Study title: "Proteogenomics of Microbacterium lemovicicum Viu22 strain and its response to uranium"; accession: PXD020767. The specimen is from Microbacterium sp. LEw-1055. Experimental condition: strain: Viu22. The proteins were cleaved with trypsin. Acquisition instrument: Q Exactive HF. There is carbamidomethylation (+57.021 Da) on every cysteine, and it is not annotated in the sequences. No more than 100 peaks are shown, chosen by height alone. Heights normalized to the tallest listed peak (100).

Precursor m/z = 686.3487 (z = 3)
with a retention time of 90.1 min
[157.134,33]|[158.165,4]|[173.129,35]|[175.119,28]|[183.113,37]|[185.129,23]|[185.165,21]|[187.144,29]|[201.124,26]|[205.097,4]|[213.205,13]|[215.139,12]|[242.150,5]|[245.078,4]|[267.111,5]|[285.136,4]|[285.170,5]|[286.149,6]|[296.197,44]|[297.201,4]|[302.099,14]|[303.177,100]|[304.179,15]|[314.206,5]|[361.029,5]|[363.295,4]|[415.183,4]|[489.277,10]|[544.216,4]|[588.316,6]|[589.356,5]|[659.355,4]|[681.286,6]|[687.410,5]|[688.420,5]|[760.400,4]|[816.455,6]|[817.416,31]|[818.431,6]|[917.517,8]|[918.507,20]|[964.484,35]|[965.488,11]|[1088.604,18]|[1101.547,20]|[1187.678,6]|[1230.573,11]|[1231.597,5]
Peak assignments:
- y1, 175.12
- y2, 303.18
- y5, 588.32
- y6, 659.36
- y7, 760.40
- y8, 817.42
- y9, 964.48
- y10, 1101.55
- y11, 1230.57
- b2, 201.12
- b3, 314.21
- y2-H2O, 285.17
- y2-NH3, 286.15
- b2-H2O, 183.11
- b3-H2O, 296.20
- a2, 173.13
- int. TL-CO, 187.14
- int. FG, 205.10
- int. TL, 215.14
- int. AGL, 242.15
- int. DE, 245.08
- int. EH, 267.11
- int. HF, 285.14
- int. GDE, 302.10
- int. GDEL, 415.18
- b3-H2O 13C, 297.20
- y2 13C, 304.18
- y9 13C, 965.49
Rank 1: VTLVGDELEHFGTAGLDQR, probability 99%
Mass error: +0.8 ppm; Intensity explained: 71%; Backbone bonds with an ion: 11 of 18; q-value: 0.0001; Precursor neutral mass: 2056.024 Da; Order taken from the database: V1-T2, V4-L8, G15-D17